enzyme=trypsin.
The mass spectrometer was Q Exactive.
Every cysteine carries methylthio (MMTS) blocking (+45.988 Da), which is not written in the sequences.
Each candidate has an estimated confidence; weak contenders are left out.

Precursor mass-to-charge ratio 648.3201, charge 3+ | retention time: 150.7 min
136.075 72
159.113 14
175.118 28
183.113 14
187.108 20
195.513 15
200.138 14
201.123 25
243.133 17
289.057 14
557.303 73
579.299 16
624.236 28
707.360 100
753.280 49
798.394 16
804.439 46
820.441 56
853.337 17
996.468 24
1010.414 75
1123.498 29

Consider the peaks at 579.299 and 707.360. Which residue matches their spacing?
The gap is 128.061, which matches glutamine (Q), residue mass 128.059.

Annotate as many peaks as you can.
175.118: y1 +R, 624.236: y4 +YCH, 753.280: y5 +E, 1010.414: y8 +SAV, 1123.498: y9 +I, 579.299: b4, 707.360: b5 +Q, 820.441: b6 +I, 183.113: int IS-H2O, 201.123: int IS, 136.075: imm(Y)

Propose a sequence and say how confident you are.
RFFQQIISAVEYCHR
Match probability: 99%

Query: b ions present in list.
b4, b5 and b6.

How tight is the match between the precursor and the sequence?
Error +2.2 ppm vs. calculated m/z 648.3187.

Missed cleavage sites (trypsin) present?
Number missed: 1, directly after R1.